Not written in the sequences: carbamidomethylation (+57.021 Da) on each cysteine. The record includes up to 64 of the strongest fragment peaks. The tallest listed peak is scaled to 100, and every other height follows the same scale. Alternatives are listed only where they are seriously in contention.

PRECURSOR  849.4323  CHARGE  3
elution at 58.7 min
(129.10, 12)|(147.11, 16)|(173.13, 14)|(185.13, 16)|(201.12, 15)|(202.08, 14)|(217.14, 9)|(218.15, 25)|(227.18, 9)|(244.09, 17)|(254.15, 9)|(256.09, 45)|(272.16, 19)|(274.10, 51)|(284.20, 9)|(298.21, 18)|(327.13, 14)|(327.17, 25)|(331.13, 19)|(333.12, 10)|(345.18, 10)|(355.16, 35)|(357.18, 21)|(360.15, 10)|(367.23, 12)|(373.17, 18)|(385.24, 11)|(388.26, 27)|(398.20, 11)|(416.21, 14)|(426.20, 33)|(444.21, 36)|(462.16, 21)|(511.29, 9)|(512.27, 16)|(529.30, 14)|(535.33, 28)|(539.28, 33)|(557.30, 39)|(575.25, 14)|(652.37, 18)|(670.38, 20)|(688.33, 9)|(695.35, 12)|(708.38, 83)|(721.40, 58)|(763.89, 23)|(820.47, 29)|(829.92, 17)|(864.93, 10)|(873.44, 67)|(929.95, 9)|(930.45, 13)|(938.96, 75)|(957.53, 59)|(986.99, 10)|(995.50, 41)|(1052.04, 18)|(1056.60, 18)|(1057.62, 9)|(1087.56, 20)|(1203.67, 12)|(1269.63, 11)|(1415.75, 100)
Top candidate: GDTVALLMSNEPDFVHVWFGLAK [0.99]
PTMs: none; Formula: C118H176N28O33S; Calculated mass: 2545.2675 Da; Bonds covered: 17 of 22; Protein: Long-chain fatty acid transport protein 6 (SLC27A6, Q9Y2P4); Location: 105-127; Species: Homo sapiens; Observed mass: 2545.275 Da
Fragment assignments: y1 147.11, y2 218.15, y4 388.26, y5 535.33, y6 721.40, y7 820.47, y8 957.53, y9 1056.60, y10 1203.67, y12 1415.75, y12^2 708.38, y14^2 829.92, y15^2 873.44, y16^2 938.96, y17^2 995.50, y18^2 1052.04, y19^2 1087.56, b3 274.10, b4 373.17, b5 444.21, b6 557.30, b7 670.38, y1-H2O 129.10, y2-NH3 201.12, y13-H2O^2 763.89, y15-NH3^2 864.93, y16-H2O^2 929.95, y16-NH3^2 930.45, y17-NH3^2 986.99, b3-H2O 256.09, b4-H2O 355.16, b5-H2O 426.20, b6-H2O 539.28, b7-H2O 652.37, a4 345.18, a5 416.21, a6 529.30, AL internal 185.13, SN internal 202.08, LL internal 227.18, NE internal 244.09, TVA-H2O internal 254.15, TVA internal 272.16, VAL internal 284.20, ALL internal 298.21, SNE internal 331.13, MSN internal 333.12, PDF internal 360.15, TVAL internal 385.24, MSNE internal 462.16, PDFVHV internal 695.35

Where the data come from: The sample material stems from Homo sapiens. Digestion of the proteins employed trypsin. Fragmented using HCD.